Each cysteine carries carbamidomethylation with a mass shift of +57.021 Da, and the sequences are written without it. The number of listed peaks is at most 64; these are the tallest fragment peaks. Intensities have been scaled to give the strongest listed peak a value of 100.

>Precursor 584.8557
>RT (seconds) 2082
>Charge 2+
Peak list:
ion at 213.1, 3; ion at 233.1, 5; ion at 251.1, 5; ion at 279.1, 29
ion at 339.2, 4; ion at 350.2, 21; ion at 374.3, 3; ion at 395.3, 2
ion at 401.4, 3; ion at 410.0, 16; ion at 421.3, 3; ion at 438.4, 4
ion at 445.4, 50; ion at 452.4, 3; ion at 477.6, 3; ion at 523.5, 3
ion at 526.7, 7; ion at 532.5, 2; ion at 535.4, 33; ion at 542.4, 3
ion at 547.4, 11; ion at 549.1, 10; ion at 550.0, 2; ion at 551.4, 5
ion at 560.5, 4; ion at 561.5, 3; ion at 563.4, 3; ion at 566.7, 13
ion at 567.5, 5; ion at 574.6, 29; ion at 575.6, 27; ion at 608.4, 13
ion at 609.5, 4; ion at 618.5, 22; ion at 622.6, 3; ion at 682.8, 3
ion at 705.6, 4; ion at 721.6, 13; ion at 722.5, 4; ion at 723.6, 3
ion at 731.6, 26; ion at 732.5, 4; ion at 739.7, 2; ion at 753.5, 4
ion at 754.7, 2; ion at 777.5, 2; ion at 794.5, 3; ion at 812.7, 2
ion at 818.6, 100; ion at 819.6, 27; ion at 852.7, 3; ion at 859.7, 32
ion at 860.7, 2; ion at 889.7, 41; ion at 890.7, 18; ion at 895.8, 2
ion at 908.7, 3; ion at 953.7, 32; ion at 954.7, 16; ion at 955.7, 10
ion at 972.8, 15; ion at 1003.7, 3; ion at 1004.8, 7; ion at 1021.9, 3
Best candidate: VPIQLATTAVR - 0.99
PTMs: none
Chemical formula: C52H93N15O15
Mass error: -0.6 ppm
Share of listed intensity explained: 23%
Measured neutral mass: 1167.697 Da
Stretches of unproven order: T8-A9, V10-R11
Matched peaks: 535.4 [y10²⁺], 859.7 [y8], 731.6 [y7], 618.5 [y6], 972.8 [y9], 547.4 [y5], 551.4 [b5], 438.4 [b4], 705.6 [b7-H2O], 732.5 [y7+i], 523.5 [a5], 723.6 [b7], 421.3 [b4-NH3], 622.6 [b6], 895.8 [b9], 860.7 [y8+i]

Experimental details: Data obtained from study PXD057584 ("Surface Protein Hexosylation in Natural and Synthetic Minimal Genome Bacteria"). Species in the dataset: Mycoplasmoides genitalium G37 and Mycoplasma mycoides subsp. capri str. GM12. Sample details: strain: JCVI-Syn3A; material: membrane-enriched cell fraction; genotype: synthetic minimal genome; medium: SP4 medium with 3 mg/mL maltose; time: stationary phase; extract: trypsin/Lys-C digest, C18 cleanup. The sample was digested using trypsin. Instrument: LTQ Orbitrap Velos Pro. Fragments were measured at unit resolution, so match them within 0.5 m/z.